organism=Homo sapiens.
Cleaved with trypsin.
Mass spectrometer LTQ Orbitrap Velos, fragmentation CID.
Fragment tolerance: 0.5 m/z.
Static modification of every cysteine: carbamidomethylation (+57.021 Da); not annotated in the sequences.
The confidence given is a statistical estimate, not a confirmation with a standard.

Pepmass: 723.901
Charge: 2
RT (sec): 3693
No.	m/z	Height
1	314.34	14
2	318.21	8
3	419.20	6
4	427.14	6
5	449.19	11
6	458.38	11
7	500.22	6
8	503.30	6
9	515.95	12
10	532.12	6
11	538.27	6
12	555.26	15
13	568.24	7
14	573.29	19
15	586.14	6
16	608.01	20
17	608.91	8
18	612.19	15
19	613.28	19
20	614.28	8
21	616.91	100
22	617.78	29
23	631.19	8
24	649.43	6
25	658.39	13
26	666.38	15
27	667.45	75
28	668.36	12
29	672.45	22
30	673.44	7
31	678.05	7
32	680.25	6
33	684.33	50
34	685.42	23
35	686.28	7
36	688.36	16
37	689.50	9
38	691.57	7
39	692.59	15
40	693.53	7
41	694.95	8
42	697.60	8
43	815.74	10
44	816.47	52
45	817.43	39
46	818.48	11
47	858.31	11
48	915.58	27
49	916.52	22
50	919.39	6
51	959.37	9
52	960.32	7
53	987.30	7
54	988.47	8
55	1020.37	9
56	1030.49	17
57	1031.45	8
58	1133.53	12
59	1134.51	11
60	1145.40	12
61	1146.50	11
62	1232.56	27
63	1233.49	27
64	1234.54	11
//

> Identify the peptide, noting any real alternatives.
#1 LTSDDVK(+4.03)EQIYK(+4.03), probability 0.99

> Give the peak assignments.
  427.14 y3
  458.38 y7(2+)
  515.95 y8(2+)
  532.12 b5
  538.27 y4-17
  555.26 y4
  573.29 y9(2+)
  613.28 b6-18
  614.28 b6-18+i
  616.91 y10(2+)
  631.19 b6
  666.38 y5-18
  667.45 y11(2+)
  684.33 y5
  685.42 y5+i
  816.47 y6
  915.58 y7
  1020.37 b9
  1030.49 y8
  1031.45 y8+i
  1133.53 b10
  1134.51 b10+i
  1232.56 y10

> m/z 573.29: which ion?
m/z 573.29 corresponds to y9(2+), i.e. the last 9 residues (DDVKEQIYK), charge 2+.

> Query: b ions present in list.
b5, b6, b9 and b10.

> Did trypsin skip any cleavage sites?
None.